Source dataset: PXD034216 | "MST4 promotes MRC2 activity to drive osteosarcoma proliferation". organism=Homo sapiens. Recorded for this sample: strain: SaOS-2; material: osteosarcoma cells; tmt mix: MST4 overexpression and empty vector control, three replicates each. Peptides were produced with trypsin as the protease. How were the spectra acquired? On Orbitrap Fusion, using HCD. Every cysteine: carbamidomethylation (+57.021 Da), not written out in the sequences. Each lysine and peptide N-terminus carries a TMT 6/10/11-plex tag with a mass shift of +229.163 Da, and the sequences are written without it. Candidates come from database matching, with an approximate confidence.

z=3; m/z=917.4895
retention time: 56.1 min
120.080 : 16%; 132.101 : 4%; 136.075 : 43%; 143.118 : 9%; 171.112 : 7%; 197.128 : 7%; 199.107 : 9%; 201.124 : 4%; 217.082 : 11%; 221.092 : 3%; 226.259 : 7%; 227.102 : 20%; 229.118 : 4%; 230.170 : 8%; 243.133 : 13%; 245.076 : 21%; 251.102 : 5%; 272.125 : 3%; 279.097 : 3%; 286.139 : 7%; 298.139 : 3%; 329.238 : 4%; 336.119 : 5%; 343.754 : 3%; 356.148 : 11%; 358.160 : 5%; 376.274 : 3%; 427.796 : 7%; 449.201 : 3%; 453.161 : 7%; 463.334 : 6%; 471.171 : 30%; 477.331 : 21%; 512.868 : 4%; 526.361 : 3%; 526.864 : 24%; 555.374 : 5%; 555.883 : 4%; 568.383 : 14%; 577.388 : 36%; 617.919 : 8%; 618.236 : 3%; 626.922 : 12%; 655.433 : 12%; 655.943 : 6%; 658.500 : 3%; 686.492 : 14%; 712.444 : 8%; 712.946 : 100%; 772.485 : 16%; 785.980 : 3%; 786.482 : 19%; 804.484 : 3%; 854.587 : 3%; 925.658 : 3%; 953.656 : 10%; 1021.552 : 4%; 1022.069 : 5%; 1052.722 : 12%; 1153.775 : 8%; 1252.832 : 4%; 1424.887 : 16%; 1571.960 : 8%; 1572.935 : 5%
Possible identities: {"VKPAVVTVGDFPEEDYGLDEI": "confident"}
Mods: only the fixed ones
Mass error: -0.0 ppm
Share of listed intensity explained: 84%
Bonds covered: 11 of 20
Neutral mass: 2749.447 Da
Order not fixed by the main ion series: P3-A4, P12-E20
Labelled peaks:
120.080 : 16% (F immonium); 132.101 : 4% (y1); 136.075 : 43% (Y immonium); 143.118 : 9% (internal-AV-28); 171.112 : 7% (internal-AV); 197.128 : 7% (?); 199.107 : 9% (internal-PE-28); 201.124 : 4% (internal-VT); 217.082 : 11% (internal-ED-28); 221.092 : 3% (internal-YG); 226.259 : 7% (?); 227.102 : 20% (internal-PE); 229.118 : 4% (internal-LD); 230.170 : 8% (tag ion); 243.133 : 13% (y2-18); 245.076 : 21% (internal-ED); 251.102 : 5% (internal-DY-28); 272.125 : 3% (internal-VGD); 279.097 : 3% (internal-DY); 286.139 : 7% (internal-GLD); 298.139 : 3% (?); 329.238 : 4% (b1); 336.119 : 5% (internal-DYG); 343.754 : 3% (b2^2+); 356.148 : 11% (?); 358.160 : 5% (y3-18); 376.274 : 3% (?); 427.796 : 7% (b4^2+); 449.201 : 3% (internal-DYGL); 453.161 : 7% (?); 463.334 : 6% (?); 471.171 : 30% (internal-PEED); 477.331 : 21% (b5^2+); 512.868 : 4% (?); 526.361 : 3% (?); 526.864 : 24% (b6^2+); 555.374 : 5% (?); 555.883 : 4% (?); 568.383 : 14% (b7-18^2+); 577.388 : 36% (b7^2+); 617.919 : 8% (b8-18^2+); 618.236 : 3% (?); 626.922 : 12% (b8^2+); 655.433 : 12% (b9^2+); 655.943 : 6% (?); 658.500 : 3% (a2); 686.492 : 14% (b2); 712.444 : 8% (?); 712.946 : 100% (b10^2+); 772.485 : 16% (?); 785.980 : 3% (?); 786.482 : 19% (b11^2+); 804.484 : 3% (?); 854.587 : 3% (b4); 925.658 : 3% (a5); 953.656 : 10% (b5); 1021.552 : 4% (?); 1022.069 : 5% (?); 1052.722 : 12% (b6); 1153.775 : 8% (b7); 1252.832 : 4% (b8); 1424.887 : 16% (b10); 1571.960 : 8% (b11); 1572.935 : 5% (?)